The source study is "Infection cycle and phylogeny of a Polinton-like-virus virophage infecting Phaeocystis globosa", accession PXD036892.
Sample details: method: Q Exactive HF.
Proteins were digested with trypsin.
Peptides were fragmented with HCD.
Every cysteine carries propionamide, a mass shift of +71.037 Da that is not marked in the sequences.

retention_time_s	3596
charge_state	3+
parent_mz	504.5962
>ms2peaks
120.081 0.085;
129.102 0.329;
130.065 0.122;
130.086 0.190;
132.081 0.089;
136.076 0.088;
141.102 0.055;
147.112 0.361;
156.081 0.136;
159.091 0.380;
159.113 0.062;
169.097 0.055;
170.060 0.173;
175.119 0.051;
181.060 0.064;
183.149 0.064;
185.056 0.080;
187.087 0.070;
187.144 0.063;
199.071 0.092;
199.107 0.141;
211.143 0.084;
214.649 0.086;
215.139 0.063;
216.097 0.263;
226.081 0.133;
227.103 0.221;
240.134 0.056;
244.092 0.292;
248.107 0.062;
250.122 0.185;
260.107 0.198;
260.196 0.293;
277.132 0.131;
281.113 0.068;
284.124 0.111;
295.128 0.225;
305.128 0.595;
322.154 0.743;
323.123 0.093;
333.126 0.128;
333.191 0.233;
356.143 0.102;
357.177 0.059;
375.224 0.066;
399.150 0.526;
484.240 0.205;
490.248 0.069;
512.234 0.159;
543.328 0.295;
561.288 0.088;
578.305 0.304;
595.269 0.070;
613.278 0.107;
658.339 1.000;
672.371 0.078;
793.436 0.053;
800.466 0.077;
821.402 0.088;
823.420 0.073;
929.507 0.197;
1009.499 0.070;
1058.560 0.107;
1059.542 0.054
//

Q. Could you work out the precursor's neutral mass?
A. The calculation (m/z − 1.00728) × 3 returns 1510.767 Da.

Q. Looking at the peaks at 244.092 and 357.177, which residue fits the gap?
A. The separation is 113.085, consistent with leucine or isoleucine (L/I) at residue mass 113.084.

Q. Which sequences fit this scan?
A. NEIPEEKEPLWK (very high, 99%)

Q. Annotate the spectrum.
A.
mz,ion
129.10,y1-H2O
130.09,y1-NH3
147.11,y1
159.09,W immonium
216.10,a2
226.08,b2-H2O
244.09,b2
333.19,y2
356.14,PEE internal
357.18,b3
484.24,PEEK internal
543.33,y4
578.31,y9++
613.28,PEEKE internal
672.37,y5
800.47,y6
929.51,y7

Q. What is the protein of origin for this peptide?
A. Plasma membrane ATPase (PANT1444_LOCUS19068, A0A7S0I0Q1, Phaeocystis antarctica), residues 42 to 53.

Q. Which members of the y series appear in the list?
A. y1, y2, y4, y5, y6, y7 and y9.

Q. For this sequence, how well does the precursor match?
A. Against the calculated m/z of 504.5962, the error is 0.0 ppm.